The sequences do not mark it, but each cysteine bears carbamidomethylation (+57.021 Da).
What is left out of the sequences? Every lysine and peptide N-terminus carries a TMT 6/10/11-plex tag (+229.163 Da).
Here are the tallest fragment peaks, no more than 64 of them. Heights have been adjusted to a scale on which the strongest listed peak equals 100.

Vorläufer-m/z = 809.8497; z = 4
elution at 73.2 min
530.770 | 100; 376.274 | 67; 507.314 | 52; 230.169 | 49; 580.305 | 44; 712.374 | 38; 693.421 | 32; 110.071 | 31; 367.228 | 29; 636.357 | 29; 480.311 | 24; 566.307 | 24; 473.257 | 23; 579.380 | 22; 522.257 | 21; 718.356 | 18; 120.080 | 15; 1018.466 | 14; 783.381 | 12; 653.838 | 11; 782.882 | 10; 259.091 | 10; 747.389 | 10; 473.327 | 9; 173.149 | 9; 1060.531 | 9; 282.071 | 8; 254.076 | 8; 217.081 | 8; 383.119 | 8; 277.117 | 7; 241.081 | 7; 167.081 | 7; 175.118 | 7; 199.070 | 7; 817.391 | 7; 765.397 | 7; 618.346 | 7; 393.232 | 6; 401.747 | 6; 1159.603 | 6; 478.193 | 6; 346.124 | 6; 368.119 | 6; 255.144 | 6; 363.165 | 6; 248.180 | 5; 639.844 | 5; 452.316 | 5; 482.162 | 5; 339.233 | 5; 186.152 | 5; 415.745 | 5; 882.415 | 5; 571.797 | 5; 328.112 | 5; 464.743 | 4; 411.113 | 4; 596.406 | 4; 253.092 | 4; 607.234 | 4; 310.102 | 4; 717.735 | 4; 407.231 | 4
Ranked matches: {"HIVNHDDVFEES[Phospho]EELS[Phospho]SDEEMK": "possible", "HIVNHDDVFEES[Phospho]EELSS[Phospho]DEEMK": "unlikely", "HIVNHDDVFEESEELS[Phospho]S[Phospho]DEEMK": "unlikely"}
Too few site-determining ions to place the modification firmly.
Source protein: Erbin (ERBIN, Q96RT1)
Fragment annotation (top candidate):
376.274 → y1 +K
507.314 → y2 +M
636.357 → y3 +E
765.397 → y4 +E
367.228 → b1 +H
480.311 → b2 +I
579.380 → b3 +V
693.421 → b4 +N
415.745 → b5(2+) +H
473.257 → b6(2+) +D
1060.531 → b7 +D
530.770 → b7(2+)
1159.603 → b8 +V
580.305 → b8(2+)
653.838 → b9(2+) +F
718.356 → b10(2+) +E
782.882 → b11(2+) +E
522.257 → b11(3+)
618.346 → y3-H2O
747.389 → y4-H2O
407.231 → b5-NH3(2+)
464.743 → b6-NH3(2+)
817.391 → b12-H3PO4(2+)
339.233 → a1
452.316 → a2
241.081 → int EE-H2O
253.092 → int HD
259.091 → int EE
277.117 → int FE
368.119 → int HDD
482.162 → int NHDD
110.071 → immonium H
120.080 → immonium F
230.169 → intact tag
783.381 → b11(2+) 13C

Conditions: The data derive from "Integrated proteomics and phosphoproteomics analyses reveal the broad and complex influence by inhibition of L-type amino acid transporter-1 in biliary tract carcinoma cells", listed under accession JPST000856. The biological source of the sample is Homo sapiens. Experimental condition: strain: HuCCT1; material: biliary tract cancer cells; extract: IMAC phosphopeptide enrichment. Enzyme used for proteolysis: trypsin. Instrument | Q Exactive.